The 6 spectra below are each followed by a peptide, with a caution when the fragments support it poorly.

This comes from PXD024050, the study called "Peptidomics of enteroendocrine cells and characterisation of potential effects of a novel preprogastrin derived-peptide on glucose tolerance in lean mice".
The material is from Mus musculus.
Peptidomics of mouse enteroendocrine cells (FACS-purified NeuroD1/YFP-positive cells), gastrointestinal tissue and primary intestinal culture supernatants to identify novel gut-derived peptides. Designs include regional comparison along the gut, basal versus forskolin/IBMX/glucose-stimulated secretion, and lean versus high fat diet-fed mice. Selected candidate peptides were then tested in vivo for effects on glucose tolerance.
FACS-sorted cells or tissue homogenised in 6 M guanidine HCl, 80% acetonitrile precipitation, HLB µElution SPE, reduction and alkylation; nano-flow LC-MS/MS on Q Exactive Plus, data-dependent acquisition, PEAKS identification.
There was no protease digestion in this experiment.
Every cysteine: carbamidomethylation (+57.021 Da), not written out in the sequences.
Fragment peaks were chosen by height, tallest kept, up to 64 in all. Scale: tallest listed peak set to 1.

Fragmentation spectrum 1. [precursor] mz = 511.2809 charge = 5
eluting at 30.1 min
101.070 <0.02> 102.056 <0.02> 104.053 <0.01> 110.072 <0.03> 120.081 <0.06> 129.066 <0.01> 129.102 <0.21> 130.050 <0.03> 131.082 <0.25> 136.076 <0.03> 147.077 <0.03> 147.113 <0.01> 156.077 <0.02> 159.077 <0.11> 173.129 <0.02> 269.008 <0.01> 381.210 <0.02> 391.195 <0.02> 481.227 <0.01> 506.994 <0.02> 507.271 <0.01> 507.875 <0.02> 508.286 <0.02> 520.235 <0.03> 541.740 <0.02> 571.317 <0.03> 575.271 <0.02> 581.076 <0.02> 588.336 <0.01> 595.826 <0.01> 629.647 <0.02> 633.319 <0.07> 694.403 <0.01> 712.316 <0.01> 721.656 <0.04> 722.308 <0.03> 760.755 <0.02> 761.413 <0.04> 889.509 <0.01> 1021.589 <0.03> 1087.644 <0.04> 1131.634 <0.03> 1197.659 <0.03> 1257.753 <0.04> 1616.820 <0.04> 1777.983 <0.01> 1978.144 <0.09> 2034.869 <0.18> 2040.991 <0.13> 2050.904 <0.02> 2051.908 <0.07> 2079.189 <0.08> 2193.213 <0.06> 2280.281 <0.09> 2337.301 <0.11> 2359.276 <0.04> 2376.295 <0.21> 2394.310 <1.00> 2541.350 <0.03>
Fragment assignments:
mz,ion
391.20,y3 +TRD
520.24,y4 +E
633.32,y5 +I
761.41,y6 +K
381.21,y6++
889.51,y7 +K
1087.64,y9 +VV
1257.75,y11 +AV
1978.14,y17
2079.19,y18 +T
2193.21,y19 +N
2280.28,y20 +S
760.76,y20+++
2337.30,y21 +G
2394.31,y22 +G
1197.66,y22++
159.08,b2 +SA
722.31,b8
1131.63,y20-H2O++
2376.30,y22-H2O
575.27,b12-H2O++
131.08,a2
507.88,precursor-NH3^5
101.07,AG-CO internal
129.07,AG internal
102.06,immonium E
120.08,immonium F
Shortlist:
1. SAGGSNTFSRTTKAVVVKKIETRD (confidence 0.99)
PTMs: none; Theoretical neutral mass: 2551.3718 Da; Explained intensity: 68%; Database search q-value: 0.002

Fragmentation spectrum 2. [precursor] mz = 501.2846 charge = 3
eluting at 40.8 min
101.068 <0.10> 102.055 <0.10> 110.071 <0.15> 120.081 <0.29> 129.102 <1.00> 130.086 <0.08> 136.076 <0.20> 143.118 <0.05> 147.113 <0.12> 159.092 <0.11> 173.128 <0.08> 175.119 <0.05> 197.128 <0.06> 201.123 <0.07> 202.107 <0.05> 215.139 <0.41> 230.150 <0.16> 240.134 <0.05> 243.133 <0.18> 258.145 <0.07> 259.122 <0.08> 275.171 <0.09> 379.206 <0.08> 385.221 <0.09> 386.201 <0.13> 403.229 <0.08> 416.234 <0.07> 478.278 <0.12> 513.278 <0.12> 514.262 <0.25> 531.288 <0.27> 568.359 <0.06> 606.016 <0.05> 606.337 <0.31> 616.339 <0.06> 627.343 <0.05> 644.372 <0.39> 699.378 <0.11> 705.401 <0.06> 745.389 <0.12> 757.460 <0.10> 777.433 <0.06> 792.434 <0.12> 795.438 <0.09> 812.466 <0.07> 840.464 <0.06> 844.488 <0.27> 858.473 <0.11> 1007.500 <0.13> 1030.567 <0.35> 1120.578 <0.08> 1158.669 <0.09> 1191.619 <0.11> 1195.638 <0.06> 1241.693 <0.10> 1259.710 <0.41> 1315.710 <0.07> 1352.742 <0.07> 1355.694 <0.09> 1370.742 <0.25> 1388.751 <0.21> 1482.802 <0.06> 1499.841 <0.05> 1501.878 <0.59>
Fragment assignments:
mz,ion
147.11,y1 +K
275.17,y2 +Q
403.23,y3 +Q
531.29,y4 +Q
644.37,y5 +L
757.46,y6 +L
844.49,y7 +S
1030.57,y8 +W
1158.67,y9 +K
1259.71,y10 +T
1388.75,y11 +E
243.13,b2 +LE
745.39,b6
858.47,b7 +L
129.10,y1-H2O
130.09,y1-NH3
258.15,y2-NH3
385.22,y3-H2O
386.20,y3-NH3
513.28,y4-H2O
514.26,y4-NH3
627.34,y5-NH3
1241.69,y10-H2O
1370.74,y11-H2O
840.46,b7-H2O
215.14,a2
173.13,SL-CO internal
201.12,SL internal
230.15,TK internal
102.06,immonium E
159.09,immonium W
Shortlist:
1. LETKWSLLQQQK (confidence 0.99)
PTMs: none; Theoretical neutral mass: 1500.8300 Da; Explained intensity: 62%; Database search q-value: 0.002

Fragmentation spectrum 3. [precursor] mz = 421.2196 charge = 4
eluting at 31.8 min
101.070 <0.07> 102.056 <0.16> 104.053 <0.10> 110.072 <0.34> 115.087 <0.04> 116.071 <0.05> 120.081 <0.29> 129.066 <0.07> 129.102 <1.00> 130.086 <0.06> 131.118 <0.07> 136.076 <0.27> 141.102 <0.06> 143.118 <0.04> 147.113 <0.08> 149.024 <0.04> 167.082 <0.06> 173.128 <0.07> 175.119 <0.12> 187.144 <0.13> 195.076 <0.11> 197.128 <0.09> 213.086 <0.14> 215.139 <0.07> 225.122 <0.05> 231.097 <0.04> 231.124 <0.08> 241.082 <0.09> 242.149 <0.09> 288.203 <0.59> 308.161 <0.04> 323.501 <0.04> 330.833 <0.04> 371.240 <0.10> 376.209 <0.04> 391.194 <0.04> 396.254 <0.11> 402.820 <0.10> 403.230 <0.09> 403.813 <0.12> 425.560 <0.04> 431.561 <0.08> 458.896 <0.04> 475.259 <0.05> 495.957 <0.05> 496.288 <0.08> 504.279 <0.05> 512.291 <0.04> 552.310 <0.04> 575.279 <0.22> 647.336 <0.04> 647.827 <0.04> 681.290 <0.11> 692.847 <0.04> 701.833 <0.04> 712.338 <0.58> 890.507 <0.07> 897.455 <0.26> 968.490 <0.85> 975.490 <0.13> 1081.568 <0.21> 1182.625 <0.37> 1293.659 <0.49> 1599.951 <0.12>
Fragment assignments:
mz,ion
175.12,y1 +R
288.20,y2 +L
403.23,y3 +D
575.28,y5 +GD
712.34,y6 +H
897.46,y8 +GK
968.49,y9 +A
323.50,y9+++
1081.57,y10 +L
1182.63,y11 +T
475.26,y13+++ +LQ
1293.66,y12-NH3
647.34,y12-NH3++
241.08,b2-H2O
102.06,a1
231.10,a2
129.07,AG internal
187.14,TL-CO internal
197.13,TL-H2O internal
215.14,TL internal
242.15,LQ internal
101.07,immonium Q
110.07,immonium H
Shortlist:
1. EELQTLAGKHGDDLR (confidence 0.99)
PTMs: none; Theoretical neutral mass: 1680.8431 Da; Explained intensity: 55%; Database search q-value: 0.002

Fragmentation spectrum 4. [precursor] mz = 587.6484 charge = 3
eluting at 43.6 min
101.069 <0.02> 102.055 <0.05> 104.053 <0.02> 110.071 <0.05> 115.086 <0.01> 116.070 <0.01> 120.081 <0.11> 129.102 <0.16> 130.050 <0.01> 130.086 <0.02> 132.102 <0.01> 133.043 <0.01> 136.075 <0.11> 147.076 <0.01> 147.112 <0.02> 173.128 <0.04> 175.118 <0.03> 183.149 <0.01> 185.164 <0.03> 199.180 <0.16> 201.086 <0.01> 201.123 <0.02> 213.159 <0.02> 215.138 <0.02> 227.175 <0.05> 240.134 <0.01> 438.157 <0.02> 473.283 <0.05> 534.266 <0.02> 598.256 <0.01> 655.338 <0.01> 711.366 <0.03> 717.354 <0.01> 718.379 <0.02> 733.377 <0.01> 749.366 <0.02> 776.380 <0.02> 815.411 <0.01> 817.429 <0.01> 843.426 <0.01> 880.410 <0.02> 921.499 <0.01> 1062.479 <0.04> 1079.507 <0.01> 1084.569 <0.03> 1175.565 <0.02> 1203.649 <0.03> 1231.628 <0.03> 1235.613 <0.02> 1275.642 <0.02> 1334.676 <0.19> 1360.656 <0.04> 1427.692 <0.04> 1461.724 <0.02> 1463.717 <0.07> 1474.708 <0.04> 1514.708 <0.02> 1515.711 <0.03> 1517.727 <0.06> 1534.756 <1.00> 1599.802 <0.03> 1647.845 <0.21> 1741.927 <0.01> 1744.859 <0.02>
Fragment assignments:
mz,ion
175.12,y1 +R
473.28,y4 +IAN
717.35,y6 +ED
880.41,y7 +Y
1079.51,y9 +AQ
1235.61,y10 +R
1334.68,y11 +V
1463.72,y12 +E
1534.76,y13 +A
1647.85,y14 +I
227.18,b2 +II
1062.48,y9-NH3
1517.73,y13-NH3
815.41,y14-H2O++
199.18,a2
201.09,AE internal
101.07,immonium Q
102.06,immonium E
136.08,immonium Y
Shortlist:
1. IIAEVRAQYEDIANR (confidence 0.99)
PTMs: none; Theoretical neutral mass: 1759.9217 Da; Explained intensity: 64%; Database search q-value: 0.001

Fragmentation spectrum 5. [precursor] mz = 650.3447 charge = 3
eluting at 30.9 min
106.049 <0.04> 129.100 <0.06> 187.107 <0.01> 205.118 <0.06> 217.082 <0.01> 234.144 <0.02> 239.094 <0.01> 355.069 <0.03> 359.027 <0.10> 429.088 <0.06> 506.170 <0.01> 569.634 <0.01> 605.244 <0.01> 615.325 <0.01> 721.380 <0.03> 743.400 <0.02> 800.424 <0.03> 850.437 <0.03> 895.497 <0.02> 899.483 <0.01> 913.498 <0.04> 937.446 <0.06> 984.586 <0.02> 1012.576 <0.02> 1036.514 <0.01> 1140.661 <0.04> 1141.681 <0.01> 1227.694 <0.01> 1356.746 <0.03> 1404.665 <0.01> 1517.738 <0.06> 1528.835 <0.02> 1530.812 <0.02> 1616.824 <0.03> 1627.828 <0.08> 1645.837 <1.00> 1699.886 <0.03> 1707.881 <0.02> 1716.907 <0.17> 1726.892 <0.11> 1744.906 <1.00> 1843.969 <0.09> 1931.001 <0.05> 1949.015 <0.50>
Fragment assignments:
mz,ion
234.14,y2 +SK
937.45,y9
1036.51,y10 +V
569.63,y16+++
800.42,b7
1012.58,b9 +LV
1517.74,b14
129.10,y1-H2O
895.50,b8-H2O
984.59,a9
1949.02,precursor
Shortlist:
1. IETRDGKLVSESSDVVSK (confidence 0.50)
2. KIETRDGKLVSESSDVVS (confidence 0.35)
The evidence is split between these peptides.

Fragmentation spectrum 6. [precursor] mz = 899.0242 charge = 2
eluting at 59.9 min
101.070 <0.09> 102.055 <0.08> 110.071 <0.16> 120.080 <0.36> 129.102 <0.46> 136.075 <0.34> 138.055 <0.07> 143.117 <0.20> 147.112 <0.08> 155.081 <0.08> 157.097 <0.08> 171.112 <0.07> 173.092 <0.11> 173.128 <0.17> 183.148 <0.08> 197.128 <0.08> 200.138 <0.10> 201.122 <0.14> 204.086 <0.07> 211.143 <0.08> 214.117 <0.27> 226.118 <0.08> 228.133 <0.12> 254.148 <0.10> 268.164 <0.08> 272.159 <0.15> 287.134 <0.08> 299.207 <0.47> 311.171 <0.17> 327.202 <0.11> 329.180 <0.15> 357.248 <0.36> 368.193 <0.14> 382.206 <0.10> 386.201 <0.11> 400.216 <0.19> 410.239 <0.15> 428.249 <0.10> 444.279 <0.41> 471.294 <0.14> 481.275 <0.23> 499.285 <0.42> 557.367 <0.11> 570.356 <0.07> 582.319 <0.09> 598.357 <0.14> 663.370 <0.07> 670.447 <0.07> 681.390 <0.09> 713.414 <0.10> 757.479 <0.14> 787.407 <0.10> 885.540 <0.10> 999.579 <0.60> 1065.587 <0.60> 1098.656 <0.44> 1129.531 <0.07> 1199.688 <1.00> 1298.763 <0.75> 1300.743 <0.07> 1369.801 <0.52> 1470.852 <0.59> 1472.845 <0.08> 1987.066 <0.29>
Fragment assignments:
mz,ion
147.11,y1 +K
357.25,y3 +PL
444.28,y4 +S
557.37,y5 +L
670.45,y6 +L
757.48,y7 +S
885.54,y8 +Q
999.58,y9 +N
1098.66,y10 +V
1199.69,y11 +T
1298.76,y12 +V
1369.80,y13 +A
1470.85,y14 +T
157.10,b2 +VG
214.12,b3 +G
327.20,b4 +I
428.25,b5 +T
499.29,b6 +A
598.36,b7 +V
410.24,b5-H2O
481.28,b6-H2O
681.39,b8-H2O
129.10,a2
299.21,a4
471.29,a6
570.36,a7
143.12,GI-CO internal
155.08,TA-H2O internal
171.11,GI internal
173.09,TA internal
173.13,VT-CO internal
183.15,PL-CO internal
201.12,VT internal
211.14,PL internal
228.13,GGI internal
254.15,GIT-H2O internal
272.16,GIT internal
311.17,QSL-H2O internal
329.18,QSL internal
101.07,immonium Q
Shortlist:
1. VGGITAVTVNQSLLSPLK (confidence 0.99)
PTMs: none; Theoretical neutral mass: 1796.0407 Da; Explained intensity: 73%; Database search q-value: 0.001